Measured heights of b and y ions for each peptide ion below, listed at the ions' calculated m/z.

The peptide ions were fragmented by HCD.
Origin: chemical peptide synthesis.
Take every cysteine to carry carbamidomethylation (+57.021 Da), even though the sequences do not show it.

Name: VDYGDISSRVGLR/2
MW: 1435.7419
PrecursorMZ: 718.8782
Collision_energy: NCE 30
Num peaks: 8
175.1190 6 y1
215.1026 2 b2
345.2245 1 y3
444.2747 24 y8++
550.2144 2 b5
611.8306 100 y11++
669.3441 2 y12++
1262.6376 2 b12

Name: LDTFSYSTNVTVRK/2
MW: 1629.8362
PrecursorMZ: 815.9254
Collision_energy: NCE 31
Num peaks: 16
147.1128 15 y1
229.1183 30 b2
303.2139 15 y2
330.1660 40 b3
503.3300 25 y4
564.2664 5 b5
577.8118 10 y10++
651.3461 20 y11++
701.8699 70 y12++
716.4413 15 y6
759.3834 20 y13++
817.4890 35 y7
904.5211 100 y8
1067.5844 65 y9
1154.6165 95 y10
1301.6848 20 y11

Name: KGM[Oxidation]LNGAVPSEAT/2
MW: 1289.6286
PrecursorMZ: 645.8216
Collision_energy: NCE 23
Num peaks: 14
120.0655 4 y1
191.1026 8 y2
320.1452 2 y3
394.2102 2 b8++
442.7366 3 b9++
504.2300 59 y5
550.7739 8 b11++
586.2924 11 b12++
603.2985 3 y6
688.3447 6 b7
787.4131 100 b8
971.4979 4 b10
1100.5405 12 b11
1171.5776 2 b12

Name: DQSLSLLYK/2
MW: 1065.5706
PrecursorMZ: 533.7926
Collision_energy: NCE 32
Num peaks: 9
147.1128 20 y1
244.0928 64 b2
310.1761 53 y2
331.1248 12 b3
423.2602 31 y3
536.3442 14 y4
623.3763 50 y5
736.4603 29 y6
823.4924 100 y7

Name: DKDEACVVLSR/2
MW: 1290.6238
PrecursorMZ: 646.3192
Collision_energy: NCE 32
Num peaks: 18
175.1190 13 y1
244.1292 26 b2
262.1510 18 y2
359.1561 27 b3
375.2350 21 y3
474.3035 26 y4
488.1987 8 b4
559.2358 7 b5
573.3719 21 y5
588.8057 26 y10++
719.2665 2 b6
733.4025 54 y6
804.4396 62 y7
818.3349 5 b7
917.4033 4 b8
933.4822 50 y8
1030.4874 6 b9
1048.5092 100 y9

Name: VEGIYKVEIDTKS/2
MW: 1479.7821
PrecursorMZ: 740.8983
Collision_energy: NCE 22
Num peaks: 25
229.1183 30 b2
234.1448 22 y2
286.1397 27 b3
335.1925 100 y3
399.2238 22 b4
450.2195 17 y4
541.7900 4 y9++
562.2871 10 b5
563.3035 14 y5
598.3321 2 y10++
624.3295 7 b11++
626.8428 74 y11++
688.3770 37 b12++
690.3821 11 b6
691.3641 23 y12++
692.3461 12 y6
789.4505 19 b7
791.4146 15 y7
918.4931 19 b8
919.5095 19 y8
1031.5771 17 b9
1082.5729 36 y9
1146.6041 76 b10
1247.6519 39 b11
1252.6783 14 y11

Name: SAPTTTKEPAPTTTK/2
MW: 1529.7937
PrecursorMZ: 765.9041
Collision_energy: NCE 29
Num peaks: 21
147.1128 1 y1
159.0764 3 b2
248.1605 4 y2
349.2082 3 y3
547.3086 10 y5
559.2722 1 b6
587.8193 6 y11++
638.3432 2 y12++
686.8696 100 y13++
687.3672 54 b7
715.3985 19 y7
722.3881 4 y14++
816.4098 9 b8
844.4411 10 y8
972.5360 10 y9
984.4996 4 b10
1073.5837 11 y10
1174.6313 4 y11
1275.6791 4 y12
1283.6478 1 b13
1372.7318 3 y13

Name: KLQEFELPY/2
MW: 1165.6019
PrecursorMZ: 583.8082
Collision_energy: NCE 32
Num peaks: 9
182.0812 1 y1
242.1863 1 b2
279.1339 100 y2
370.2449 3 b3
392.2180 3 y3
499.2875 3 b4
646.3559 4 b5
775.3985 16 b6
888.4825 28 b7

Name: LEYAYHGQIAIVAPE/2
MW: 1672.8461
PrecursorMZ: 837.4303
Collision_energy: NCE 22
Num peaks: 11
245.1132 100 y2
316.1503 24 y3
573.7825 7 b10++
630.3246 14 b11++
679.8588 7 b12++
715.3774 7 b13++
1146.5579 7 b10
1259.6418 7 b11
1358.7103 10 b12
1429.7474 24 b13
1431.7267 7 y13